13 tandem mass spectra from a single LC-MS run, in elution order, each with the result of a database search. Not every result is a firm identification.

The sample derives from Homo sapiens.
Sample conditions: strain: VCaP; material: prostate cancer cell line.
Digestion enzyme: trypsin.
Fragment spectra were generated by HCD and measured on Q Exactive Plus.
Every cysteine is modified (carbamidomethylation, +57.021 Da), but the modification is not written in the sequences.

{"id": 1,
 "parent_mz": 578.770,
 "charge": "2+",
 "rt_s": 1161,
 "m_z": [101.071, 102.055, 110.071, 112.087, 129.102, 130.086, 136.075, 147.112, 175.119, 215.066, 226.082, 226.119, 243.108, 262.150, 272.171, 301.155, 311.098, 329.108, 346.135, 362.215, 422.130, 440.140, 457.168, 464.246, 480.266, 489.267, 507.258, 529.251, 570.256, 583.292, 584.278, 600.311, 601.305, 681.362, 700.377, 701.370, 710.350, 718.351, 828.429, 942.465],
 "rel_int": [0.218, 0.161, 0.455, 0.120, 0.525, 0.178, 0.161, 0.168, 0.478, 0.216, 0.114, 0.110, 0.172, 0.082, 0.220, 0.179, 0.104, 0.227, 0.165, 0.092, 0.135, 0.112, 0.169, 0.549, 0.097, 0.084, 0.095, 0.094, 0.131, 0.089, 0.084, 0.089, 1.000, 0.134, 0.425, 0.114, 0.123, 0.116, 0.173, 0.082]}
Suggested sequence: (+27.99)-DANQVHSTTR
Reliability: 85%
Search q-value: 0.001 | From protein: Interferon regulatory factor 2-binding protein 2 (IRF2BP2, Q7Z5L9) | Protein positions: 443-452
Peak assignments: Imm-Q 101.071; Imm-H 110.071; Imm-R-NH3 112.087; y1+ 175.119; b2+ 215.066; int NQ 243.108; y5++ 301.155; b3-H2O+ 311.098; b3+ 329.108; b4-NH3+ 440.140; b4+ 457.168; y4+ 464.246; y9++ 507.258; precursor-NH3++ 570.256; y5-H2O+ 583.292; y5-NH3+ 584.278; y5+ 601.305; y6+ 700.377; y7+ 828.429; y8+ 942.465

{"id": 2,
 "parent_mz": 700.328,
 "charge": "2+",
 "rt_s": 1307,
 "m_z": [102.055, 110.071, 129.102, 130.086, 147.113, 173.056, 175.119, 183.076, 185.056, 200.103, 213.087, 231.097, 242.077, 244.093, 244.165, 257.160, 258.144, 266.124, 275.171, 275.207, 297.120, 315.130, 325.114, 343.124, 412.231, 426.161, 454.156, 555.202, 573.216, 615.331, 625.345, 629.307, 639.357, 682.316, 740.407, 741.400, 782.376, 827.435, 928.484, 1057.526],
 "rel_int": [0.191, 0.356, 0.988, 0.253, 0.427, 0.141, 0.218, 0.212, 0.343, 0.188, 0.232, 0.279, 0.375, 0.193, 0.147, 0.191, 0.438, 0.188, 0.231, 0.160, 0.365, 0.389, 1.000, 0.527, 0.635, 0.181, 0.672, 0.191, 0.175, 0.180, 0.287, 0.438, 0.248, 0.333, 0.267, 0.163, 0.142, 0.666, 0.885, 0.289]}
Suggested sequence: SD(-18.01)GTETSTNLHQK
Reliability: 55%
Not ruled out: S(-18.01)DGTETSTNLHQK, 35%
Too few site-determining ions to place the modification firmly.
From protein: Prolyl endopeptidase (PREP, P48147) | Protein positions: 197-209
Peak assignments for the first candidate: Imm-E 102.055; Imm-H 110.071; y1-H2O+ 129.102; y1-NH3+ 130.086; y1+ 147.113; b2+ 185.056; int TE-H2O 213.087; int TE 231.097; b3+ 242.077; y2-H2O+ 257.160; y2-NH3+ 258.144; int HQ 266.124; y2+ 275.171; a4+ 315.130; b4-H2O+ 325.114; b4+ 343.124; y3+ 412.231; b5-H2O+ 454.156; b6-H2O+ 555.202; b6+ 573.216; y5+ 639.357; y6+ 740.407; y7+ 827.435; y8+ 928.484; y9+ 1057.526

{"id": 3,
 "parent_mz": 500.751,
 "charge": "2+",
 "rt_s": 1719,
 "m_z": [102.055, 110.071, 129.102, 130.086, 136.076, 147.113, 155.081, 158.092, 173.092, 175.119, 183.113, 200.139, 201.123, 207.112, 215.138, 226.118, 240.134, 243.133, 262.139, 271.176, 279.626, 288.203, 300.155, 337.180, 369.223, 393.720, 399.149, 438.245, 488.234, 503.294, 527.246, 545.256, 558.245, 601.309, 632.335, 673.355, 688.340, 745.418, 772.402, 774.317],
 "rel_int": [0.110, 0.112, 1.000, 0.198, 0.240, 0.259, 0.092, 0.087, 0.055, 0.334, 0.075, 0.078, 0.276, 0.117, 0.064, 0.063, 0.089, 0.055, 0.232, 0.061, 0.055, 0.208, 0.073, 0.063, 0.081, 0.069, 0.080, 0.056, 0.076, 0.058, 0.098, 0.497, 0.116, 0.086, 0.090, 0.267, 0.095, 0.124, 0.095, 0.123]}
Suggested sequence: (+27.99)-ADIKGPEDK
Reliability: 90%
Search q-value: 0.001 | From protein: ATP synthase F(1) complex subunit gamma, mitochondrial (ATP5F1C, P36542) | Protein positions: 80-88
Peak assignments: Imm-E 102.055; y1-H2O+ 129.102; y1-NH3+ 130.086; y1+ 147.113; y2+ 262.139; a3+ 300.155; y6++ 337.180; y7++ 393.720; int GPED 399.149; y4+ 488.234; y5-H2O+ 527.246; y5+ 545.256; y6+ 673.355

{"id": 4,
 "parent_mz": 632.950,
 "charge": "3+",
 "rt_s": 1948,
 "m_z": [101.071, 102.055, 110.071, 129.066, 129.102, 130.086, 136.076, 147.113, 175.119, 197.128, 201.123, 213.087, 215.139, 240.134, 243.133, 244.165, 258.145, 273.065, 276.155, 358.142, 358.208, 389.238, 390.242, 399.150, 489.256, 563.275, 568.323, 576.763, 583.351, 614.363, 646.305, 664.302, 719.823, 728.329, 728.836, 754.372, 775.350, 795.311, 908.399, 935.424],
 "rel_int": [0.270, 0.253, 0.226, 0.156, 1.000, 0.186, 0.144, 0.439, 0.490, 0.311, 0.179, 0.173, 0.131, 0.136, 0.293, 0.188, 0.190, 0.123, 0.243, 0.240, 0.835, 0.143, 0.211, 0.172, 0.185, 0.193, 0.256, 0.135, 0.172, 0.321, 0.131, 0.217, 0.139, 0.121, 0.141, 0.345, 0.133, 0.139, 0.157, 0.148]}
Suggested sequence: QLQEAEQEM(+15.99)EEMKEK as its M+1 isotope
Reliability: 40%
Not ruled out: QLQEAEQEMEEM(+15.99)KEK as its M+1 isotope, 15%
Too few site-determining ions to place the modification firmly.
Peak assignments for the first candidate: a1+ 101.071; Imm-E 102.055; y1-H2O+ 129.102; y1-NH3+ 130.086; y1+ 147.113; y2-H2O+ 258.145; y2+ 276.155

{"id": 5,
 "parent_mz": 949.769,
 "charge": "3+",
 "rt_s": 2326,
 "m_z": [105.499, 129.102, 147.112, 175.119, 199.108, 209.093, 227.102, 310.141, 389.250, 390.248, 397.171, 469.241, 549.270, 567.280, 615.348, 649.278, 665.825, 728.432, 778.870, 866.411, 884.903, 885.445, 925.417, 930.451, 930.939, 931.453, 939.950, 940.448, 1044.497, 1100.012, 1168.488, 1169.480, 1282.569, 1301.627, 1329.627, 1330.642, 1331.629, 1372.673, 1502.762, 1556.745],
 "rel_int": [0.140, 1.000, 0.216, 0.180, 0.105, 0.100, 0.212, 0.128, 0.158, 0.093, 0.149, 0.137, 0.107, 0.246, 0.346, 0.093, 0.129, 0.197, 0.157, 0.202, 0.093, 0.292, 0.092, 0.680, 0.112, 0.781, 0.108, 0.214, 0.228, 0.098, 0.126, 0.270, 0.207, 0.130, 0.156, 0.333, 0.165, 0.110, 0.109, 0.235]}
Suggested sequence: EPTSSEQGGLEGSGSAAGEGKPALSEEER as its M+1 isotope
Reliability: 85%
Not ruled out: EPTSSEQ(+0.98)GGLEGSGSAAGEGKPALSEEER, 5%
Either deamidation, or the instrument picked a heavier isotope.
From protein: UBX domain-containing protein 1 (UBXN1, Q04323) | Protein positions: 63-91
Peak assignments for the first candidate: y1+ 175.119; a2+ 199.108; b2-H2O+ 209.093; b2+ 227.102; b3-H2O+ 310.141; b4-H2O+ 397.171; y5+ 649.278; y18++ 866.411; y8+ 930.451; y19++ 930.939; y8+ 13C 931.453; y22++ 1044.497; y23-NH3++ 1100.012; y12+ 1301.627; y13+ 1372.673

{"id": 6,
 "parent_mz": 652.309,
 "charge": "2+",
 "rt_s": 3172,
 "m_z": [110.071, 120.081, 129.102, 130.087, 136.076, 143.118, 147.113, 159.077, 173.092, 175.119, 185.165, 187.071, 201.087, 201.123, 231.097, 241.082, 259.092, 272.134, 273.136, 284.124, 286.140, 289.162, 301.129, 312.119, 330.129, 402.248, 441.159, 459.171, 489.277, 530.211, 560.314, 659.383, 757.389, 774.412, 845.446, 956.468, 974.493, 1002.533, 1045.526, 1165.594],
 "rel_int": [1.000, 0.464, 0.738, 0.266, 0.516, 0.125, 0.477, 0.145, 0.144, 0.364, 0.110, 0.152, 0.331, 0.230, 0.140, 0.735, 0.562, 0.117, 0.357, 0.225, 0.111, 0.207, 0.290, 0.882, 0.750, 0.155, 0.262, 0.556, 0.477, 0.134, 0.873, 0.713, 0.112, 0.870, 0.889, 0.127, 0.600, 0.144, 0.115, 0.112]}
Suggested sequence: (+27.99)-ETAEADVASLNR
Reliability: 90%
Peak assignments: int AS 159.077; int TA 173.092; y1+ 175.119; int AD 187.071; int AE 201.087; int SL 201.123; a2+ 231.097; b2-H2O+ 241.082; b2+ 259.092; y2-NH3+ 272.134; int ADV 286.140; y2+ 289.162; b3-H2O+ 312.119; b3+ 330.129; y3+ 402.248; b4-H2O+ 441.159; b4+ 459.171; y4+ 489.277; b5+ 530.211; y5+ 560.314; y6+ 659.383; y7-NH3+ 757.389; y7+ 774.412; y8+ 845.446; y9+ 974.493; y10+ 1045.526

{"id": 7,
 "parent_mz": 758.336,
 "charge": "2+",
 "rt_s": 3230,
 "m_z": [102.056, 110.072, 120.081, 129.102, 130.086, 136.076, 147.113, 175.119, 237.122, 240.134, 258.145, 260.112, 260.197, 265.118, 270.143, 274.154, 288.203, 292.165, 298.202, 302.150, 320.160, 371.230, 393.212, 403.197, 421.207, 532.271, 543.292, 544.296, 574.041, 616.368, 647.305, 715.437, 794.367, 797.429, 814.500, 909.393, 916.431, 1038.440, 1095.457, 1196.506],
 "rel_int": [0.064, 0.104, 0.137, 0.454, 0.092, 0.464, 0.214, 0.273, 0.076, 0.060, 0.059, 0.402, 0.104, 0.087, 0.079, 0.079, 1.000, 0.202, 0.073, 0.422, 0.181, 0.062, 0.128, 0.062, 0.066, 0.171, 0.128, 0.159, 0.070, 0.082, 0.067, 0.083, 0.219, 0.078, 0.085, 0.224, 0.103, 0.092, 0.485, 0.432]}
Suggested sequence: (+27.99)-KYTGEDFDEDLR
Reliability: 40%
Not ruled out: K(+27.99)YTGEDFDEDLR, 25%
Too few site-determining ions to place the modification firmly.
Peak assignments for the first candidate: Imm-E 102.056; Imm-F 120.081; a1+ 129.102; Imm-Y 136.076; y1+ 175.119; int YT-CO 237.122; int YT 265.118; y2+ 288.203; a2+ 292.165; b2-H2O+ 302.150; b2+ 320.160; a3+ 393.212; b3-H2O+ 403.197; b3+ 421.207; y4+ 532.271; y5+ 647.305; y6+ 794.367; y7+ 909.393; y8+ 1038.440; y9+ 1095.457; y10+ 1196.506

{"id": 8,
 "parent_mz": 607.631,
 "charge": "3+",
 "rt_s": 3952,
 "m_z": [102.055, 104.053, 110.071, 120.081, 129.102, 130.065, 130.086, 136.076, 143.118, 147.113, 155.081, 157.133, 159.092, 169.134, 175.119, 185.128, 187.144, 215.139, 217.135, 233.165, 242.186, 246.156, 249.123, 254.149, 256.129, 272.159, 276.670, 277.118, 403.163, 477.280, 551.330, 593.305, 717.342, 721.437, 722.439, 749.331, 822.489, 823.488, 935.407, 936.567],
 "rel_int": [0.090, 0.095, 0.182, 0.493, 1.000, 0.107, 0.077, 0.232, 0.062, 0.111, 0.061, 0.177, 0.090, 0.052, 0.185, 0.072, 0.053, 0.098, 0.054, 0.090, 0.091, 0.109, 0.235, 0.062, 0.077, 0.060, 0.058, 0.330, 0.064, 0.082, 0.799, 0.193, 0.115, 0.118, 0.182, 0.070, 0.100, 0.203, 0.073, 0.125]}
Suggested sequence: LKPGTM(+15.99)IEW(+31.99)GNNWAR
Reliability: 20%
Not ruled out: LKPGTM(+15.99)IEWGNNW(+31.99)AR, 20%
Too few site-determining ions to place the modification firmly.
Peak assignments for the first candidate: Imm-E 102.055; Imm-M 104.053; Imm-W 159.092; y1+ 175.119; b2+ 242.186; y2+ 246.156; y6+ 717.342; y7+ 935.407

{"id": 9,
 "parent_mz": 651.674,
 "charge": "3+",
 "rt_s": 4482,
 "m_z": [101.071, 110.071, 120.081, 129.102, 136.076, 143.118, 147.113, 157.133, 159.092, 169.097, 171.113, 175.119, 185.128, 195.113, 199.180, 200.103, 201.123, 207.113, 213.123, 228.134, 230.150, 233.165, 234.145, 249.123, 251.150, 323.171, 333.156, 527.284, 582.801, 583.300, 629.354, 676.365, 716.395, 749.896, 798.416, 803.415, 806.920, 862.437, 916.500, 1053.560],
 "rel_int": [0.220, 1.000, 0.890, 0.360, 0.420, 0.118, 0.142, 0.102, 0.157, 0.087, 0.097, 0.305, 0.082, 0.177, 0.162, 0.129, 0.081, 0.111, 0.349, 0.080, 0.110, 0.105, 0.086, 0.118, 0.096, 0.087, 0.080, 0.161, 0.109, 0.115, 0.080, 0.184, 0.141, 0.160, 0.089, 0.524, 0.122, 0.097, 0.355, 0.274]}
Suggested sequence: (+27.99)-IAQNFGLQHLSSGHFLR
Reliability: 75%
Peak assignments: Imm-Q 101.071; Imm-H 110.071; Imm-F 120.081; int GL-CO 143.118; int GL 171.113; y1+ 175.119; a2+ 185.128; b2-H2O+ 195.113; int AQ 200.103; int LS 201.123; b2+ 213.123; int HL 251.150; b3-H2O+ 323.171; y9++ 527.284; y10-NH3++ 582.801; y10-NH3++ 13C 583.300; y5+ 629.354; y12++ 676.365; y13++ 749.896; y7+ 803.415; y14++ 806.920; y15-NH3++ 862.437; y8+ 916.500; y9+ 1053.560

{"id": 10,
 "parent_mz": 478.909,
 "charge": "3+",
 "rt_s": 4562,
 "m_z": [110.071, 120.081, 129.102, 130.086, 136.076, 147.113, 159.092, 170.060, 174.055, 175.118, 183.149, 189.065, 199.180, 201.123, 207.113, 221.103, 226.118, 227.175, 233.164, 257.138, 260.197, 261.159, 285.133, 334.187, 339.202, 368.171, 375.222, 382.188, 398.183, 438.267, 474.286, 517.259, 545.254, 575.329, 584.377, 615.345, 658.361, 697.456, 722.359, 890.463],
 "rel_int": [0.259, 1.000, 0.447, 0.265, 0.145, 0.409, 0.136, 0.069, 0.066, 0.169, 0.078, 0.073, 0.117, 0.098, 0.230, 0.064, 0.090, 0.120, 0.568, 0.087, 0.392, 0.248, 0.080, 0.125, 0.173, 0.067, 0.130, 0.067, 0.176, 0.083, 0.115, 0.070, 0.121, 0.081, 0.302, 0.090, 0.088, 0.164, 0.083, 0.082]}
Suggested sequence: IM(+15.99)HFPTW(+31.99)VDLK
Reliability: 85%
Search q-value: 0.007 | From protein: ATP-dependent RNA helicase DDX1 (DDX1, Q92499) | Protein positions: 422-432
Peak assignments: Imm-H 110.071; Imm-F 120.081; y1-H2O+ 129.102; y1-NH3+ 130.086; y1+ 147.113; Imm-W 159.092; int HF-CO 257.138; y2+ 260.197; int HF 285.133; b3-CH4SO+ 334.187; y3+ 375.222; int HFP 382.188; b3+ 398.183; y4+ 474.286; a4+ 517.259; b4+ 545.254; y7+ 890.463

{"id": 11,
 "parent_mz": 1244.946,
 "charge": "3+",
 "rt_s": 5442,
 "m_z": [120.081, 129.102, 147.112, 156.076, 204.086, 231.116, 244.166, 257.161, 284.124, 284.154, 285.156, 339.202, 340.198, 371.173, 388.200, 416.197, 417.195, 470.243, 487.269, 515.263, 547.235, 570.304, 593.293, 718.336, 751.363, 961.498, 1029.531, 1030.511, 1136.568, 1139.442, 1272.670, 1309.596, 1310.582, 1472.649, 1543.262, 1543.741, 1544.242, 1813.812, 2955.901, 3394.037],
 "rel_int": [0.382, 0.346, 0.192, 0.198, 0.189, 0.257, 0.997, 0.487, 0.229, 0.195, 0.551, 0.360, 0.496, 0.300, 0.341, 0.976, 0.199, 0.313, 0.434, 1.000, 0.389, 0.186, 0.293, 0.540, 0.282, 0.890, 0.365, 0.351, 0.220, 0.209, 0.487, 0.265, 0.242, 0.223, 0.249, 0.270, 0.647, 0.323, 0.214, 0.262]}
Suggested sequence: AGGVMVMPEGADTVSRPSPDYPMLPTIPLSAFSDPK as its M+2 isotope
Reliability: 90%
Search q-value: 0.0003 | From protein: Protein ENL (MLLT1, Q03111) | Protein positions: 138-173
Peak assignments: Imm-F 120.081; y1-H2O+ 129.102; y1+ 147.112; int VM 231.116; y2+ 244.166; a4+ 257.161; int PEG 284.124; b4+ 285.156; a5+ 388.200; b5+ 416.197; a6+ 487.269; b6+ 515.263; y5+ 593.293; y7+ 751.363; y9+ 961.498; y29++ 1543.262

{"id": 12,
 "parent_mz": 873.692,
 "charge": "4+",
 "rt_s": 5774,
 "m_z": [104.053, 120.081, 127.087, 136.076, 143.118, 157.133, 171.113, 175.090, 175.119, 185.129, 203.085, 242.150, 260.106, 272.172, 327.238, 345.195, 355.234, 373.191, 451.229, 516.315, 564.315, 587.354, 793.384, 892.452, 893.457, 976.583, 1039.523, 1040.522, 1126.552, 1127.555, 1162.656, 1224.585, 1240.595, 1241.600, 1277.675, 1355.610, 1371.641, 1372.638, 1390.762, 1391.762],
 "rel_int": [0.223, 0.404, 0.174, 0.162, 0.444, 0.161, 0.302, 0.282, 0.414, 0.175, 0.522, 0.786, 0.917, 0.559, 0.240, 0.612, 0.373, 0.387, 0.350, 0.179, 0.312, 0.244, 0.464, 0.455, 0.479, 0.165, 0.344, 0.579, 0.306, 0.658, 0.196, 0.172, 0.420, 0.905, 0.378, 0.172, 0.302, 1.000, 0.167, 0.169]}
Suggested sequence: not identified

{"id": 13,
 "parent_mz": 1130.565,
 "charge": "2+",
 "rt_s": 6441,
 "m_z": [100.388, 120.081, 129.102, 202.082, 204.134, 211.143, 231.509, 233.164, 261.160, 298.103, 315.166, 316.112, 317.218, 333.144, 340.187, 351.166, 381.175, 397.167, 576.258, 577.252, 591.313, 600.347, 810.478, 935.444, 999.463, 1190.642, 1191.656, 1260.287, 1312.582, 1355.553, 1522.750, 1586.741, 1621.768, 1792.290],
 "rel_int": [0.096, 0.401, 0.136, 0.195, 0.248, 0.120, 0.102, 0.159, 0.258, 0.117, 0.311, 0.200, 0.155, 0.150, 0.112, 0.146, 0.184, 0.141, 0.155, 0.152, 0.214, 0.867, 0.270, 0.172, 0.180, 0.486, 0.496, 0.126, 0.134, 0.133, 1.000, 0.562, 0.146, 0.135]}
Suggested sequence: SNLMM(+15.99)SLFEPGPEPLPWLGK as its M+1 isotope
Reliability: 50%
Not ruled out: SNLM(+15.99)MSLFEPGPEPLPWLGK as its M+1 isotope, 40%
Too few site-determining ions to place the modification firmly.
From protein: Integrator complex subunit 14 (INTS14, Q96SY0) | Protein positions: 346-365
Peak assignments for the first candidate: Imm-F 120.081; y1-H2O+ 129.102; b2+ 202.082; y2+ 204.134; b3+ 315.166; y3+ 317.218; int EPL 340.187; int EPGP 381.175; int PGPEPL 591.313; y5+ 600.347; y7+ 810.478; y11+ 1190.642; y11+ 13C 1191.656